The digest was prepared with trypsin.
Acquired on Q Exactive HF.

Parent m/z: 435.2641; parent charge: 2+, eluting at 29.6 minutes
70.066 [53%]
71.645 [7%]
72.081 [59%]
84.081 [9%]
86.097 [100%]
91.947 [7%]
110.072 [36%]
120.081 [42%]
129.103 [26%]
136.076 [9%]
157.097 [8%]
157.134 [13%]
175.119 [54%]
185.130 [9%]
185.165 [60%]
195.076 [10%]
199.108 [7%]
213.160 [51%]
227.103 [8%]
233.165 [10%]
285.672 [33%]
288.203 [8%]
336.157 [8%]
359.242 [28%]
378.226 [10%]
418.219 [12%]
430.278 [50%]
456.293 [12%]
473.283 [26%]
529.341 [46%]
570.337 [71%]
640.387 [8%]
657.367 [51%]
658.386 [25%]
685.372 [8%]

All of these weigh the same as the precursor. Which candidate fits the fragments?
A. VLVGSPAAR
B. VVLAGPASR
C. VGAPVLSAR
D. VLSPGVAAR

D fits best. Count of matched b and y ions: 3 for A, 1 for B, 2 for C and 6 for D.

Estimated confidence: 0.98
Matched peaks: 70.066 = imm P, 72.081 = imm V, 86.097 = imm L/I, 129.103 = internal GV-CO, 157.097 = internal GV, 175.119 = y1, 185.165 = a2, 213.160 = b2, 285.672 = y6^2, 473.283 = y5, 570.337 = y6, 657.367 = y7